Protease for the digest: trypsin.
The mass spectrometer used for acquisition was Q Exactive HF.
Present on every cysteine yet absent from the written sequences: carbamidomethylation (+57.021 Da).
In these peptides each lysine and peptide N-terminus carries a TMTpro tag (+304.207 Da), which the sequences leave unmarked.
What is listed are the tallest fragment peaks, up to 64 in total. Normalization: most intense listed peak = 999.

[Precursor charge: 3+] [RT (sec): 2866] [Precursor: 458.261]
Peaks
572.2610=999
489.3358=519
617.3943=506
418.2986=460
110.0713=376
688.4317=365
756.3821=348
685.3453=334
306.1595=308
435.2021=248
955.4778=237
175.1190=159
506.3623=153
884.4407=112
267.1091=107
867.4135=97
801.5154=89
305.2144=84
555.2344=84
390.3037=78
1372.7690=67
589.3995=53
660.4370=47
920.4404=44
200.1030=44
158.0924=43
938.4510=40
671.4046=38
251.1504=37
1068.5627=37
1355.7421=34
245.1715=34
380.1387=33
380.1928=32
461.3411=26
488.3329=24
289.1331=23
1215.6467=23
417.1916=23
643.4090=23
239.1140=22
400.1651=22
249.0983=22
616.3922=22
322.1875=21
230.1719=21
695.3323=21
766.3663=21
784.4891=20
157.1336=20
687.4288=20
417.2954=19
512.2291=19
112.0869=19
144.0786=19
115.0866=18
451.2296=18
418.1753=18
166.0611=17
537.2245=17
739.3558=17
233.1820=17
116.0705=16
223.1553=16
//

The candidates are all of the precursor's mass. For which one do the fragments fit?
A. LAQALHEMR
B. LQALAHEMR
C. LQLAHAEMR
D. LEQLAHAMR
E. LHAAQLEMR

A, i.e. LAQALHEMR.

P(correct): 99%
Fragment assignments: {"175.1190": "y1", "306.1595": "y2", "435.2021": "y3", "572.2610": "y4", "685.3453": "y5", "756.3821": "y6", "884.4407": "y7", "955.4778": "y8", "418.2986": "b1", "489.3358": "b2", "617.3943": "b3", "688.4317": "b4", "801.5154": "b5", "158.0924": "y1-17", "289.1331": "y2-17", "417.1916": "y3-18", "418.1753": "y3-17", "555.2344": "y4-17", "739.3558": "y6-17", "867.4135": "y7-17", "938.4510": "y8-17", "671.4046": "b4-17", "784.4891": "b5-17", "390.3037": "a1", "461.3411": "a2", "589.3995": "a3", "660.4370": "a4", "1372.7690": "precursor", "200.1030": "int. AQ", "223.1553": "int. LH-28", "239.1140": "int. HE-28", "249.0983": "int. HE-18", "251.1504": "int. LH", "267.1091": "int. HE", "322.1875": "int. ALH", "380.1928": "int. LHE", "451.2296": "int. ALHE", "110.0713": "imm(H)", "112.0869": "imm(R-17)", "305.2144": "tag ion"}